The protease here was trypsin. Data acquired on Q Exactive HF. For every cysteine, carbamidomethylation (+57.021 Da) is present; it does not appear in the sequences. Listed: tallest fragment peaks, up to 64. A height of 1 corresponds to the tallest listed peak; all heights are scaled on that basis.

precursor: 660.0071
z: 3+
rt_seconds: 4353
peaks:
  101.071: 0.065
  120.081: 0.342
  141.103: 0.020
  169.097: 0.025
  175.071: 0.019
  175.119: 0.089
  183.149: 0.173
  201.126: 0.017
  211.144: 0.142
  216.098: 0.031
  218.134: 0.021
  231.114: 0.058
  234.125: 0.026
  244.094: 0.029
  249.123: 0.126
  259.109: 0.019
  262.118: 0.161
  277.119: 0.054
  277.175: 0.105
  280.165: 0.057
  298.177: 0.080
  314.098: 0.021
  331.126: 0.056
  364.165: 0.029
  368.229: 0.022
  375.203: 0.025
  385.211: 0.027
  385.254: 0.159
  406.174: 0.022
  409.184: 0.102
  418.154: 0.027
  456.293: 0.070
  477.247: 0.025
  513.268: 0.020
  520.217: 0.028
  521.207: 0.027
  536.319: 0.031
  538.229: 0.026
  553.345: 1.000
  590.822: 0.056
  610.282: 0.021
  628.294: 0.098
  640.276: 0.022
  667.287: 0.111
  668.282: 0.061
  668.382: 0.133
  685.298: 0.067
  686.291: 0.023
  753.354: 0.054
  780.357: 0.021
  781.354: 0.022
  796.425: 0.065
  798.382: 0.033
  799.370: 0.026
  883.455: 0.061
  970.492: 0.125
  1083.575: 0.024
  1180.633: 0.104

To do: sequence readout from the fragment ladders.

The 3+ precursor ion, m/z 660.0071, has neutral mass 1976.999 Da.

The y ladder begins at 19.018 (water plus a proton) and is read from the C-terminus:
y1 175.119: +156.101 = R
y3 385.254: +210.135 = a gap consistent with L/I + P
y4 456.293: +71.039 = A
y5 553.345: +97.052 = P
y6 668.382: +115.037 = D
y7 796.425: +128.043 = Q
y8 883.455: +87.030 = S
y9 970.492: +87.037 = S
y10 1083.575: +113.083 = L/I
y11 1180.633: +97.058 = P
Subtract the last y ion from the whole peptide (MH+): 797.37 = a gap, left open

b series from the N-terminal end, starting value H+ (1.007):
b2 277.119: +276.112 = a gap consistent with E + F
b4 538.229: +261.110 = a gap consistent with F + N
b5 685.298: +147.069 = F
b6 798.382: +113.084 = L/I

Reading, N- to C-terminus: {276.112}{261.110}FLPLSSQDPA{210.135}R (unresolved stretches are given as masses). Each L may be isoleucine.

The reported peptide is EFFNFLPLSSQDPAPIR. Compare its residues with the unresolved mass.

276.112 = EF (calculated 276.111)
261.110 = FN (calculated 261.111)
210.135 = PI (calculated 210.137)
The peptide's calculated mass is 1977.000 Da.

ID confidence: confident
Explained peaks: 101.071 Imm-Q, 120.081 Imm-F, 141.103 internal PA-CO, 169.097 internal PA, 175.071 internal SS, 175.119 y1, 183.149 internal LP-CO, 211.144 internal LP, 216.098 internal SQ, 234.125 internal FN-CO, 244.094 internal QD, 249.123 a2, 259.109 b2-H2O, 262.118 internal FN, 277.119 b2, 277.175 y5²⁺, 280.165 internal PLS-H2O, 298.177 internal PLS, 331.126 internal SQD, 368.229 y3-NH3, 375.203 internal NFL, 385.254 y3, 406.174 b3-H2O, 409.184 internal FFN, 418.154 internal SSQD, 456.293 y4, 477.247 y9-NH3²⁺, 513.268 internal PLSSQ, 520.217 b4-H2O, 521.207 b4-NH3, 536.319 y5-NH3, 538.229 b4, 553.345 y5, 590.822 y11²⁺, 628.294 internal PLSSQD, 667.287 b5-H2O, 668.282 b5-NH3, 668.382 y6, 685.298 b5, 780.357 b6-H2O, 781.354 b6-NH3, 796.425 y7, 798.382 b6, 883.455 y8, 970.492 y9, 1083.575 y10, 1180.633 y11